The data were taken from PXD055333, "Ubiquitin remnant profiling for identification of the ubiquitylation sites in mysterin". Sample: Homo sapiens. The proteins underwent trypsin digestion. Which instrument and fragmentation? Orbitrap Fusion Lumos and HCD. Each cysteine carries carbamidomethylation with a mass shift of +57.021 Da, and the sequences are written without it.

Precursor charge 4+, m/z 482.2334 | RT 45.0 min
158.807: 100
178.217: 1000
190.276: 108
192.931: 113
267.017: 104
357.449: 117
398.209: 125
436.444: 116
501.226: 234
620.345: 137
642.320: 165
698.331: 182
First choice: K(gg)YTLFSASSEGQNHSR (60%)
Observed mass: 1924.904 Da
Annotation: 698.33: y6; 501.23: y9 2+; 620.35: b4